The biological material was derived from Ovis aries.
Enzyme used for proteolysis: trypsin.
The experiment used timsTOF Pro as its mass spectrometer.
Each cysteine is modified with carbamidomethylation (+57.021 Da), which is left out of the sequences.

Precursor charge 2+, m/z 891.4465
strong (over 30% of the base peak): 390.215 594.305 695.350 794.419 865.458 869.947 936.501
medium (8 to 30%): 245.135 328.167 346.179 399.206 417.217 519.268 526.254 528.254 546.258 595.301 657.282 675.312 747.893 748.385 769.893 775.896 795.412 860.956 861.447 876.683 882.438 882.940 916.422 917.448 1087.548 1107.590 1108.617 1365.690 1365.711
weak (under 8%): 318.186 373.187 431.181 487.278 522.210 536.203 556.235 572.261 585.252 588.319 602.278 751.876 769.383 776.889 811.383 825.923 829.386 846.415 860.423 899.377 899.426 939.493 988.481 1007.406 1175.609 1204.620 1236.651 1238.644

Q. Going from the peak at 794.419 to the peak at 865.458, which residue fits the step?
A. The step is 71.039; alanine (A) has residue mass 71.037 and matches it.

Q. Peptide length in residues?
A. 16 amino acid residues.

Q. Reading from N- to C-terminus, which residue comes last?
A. K, lysine.

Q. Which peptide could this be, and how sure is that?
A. MLTAEEK[Carbamyl]AAVTGFWGK 90%

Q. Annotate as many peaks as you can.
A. 245.135 b2, 318.186 a3, 328.167 b3-H2O, 346.179 b3, 373.187 y3-NH3, 390.215 y3, 399.206 b4-H2O, 417.217 b4, 431.181 int(TAEE), 528.254 b5-H2O, 546.258 b5, 594.305 y5, 657.282 b6-H2O, 675.312 b6, 695.350 y6, 769.383 y14(2+), 794.419 y7, 825.923 y15(2+), 829.386 b7-NH3, 846.415 b7, 865.458 y8, 882.438 precursor-H2O(2+), 882.940 precursor-NH3(2+), 899.426 b8-H2O, 917.448 b8, 936.501 y9, 988.481 b9, 1087.548 b10, 1107.590 y10, 1236.651 y11, 1365.690 y12

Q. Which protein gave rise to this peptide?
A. Hemoglobin subunit beta (HBB, P02075), residues 1 to 16 (other genes whose proteins hold it: 3).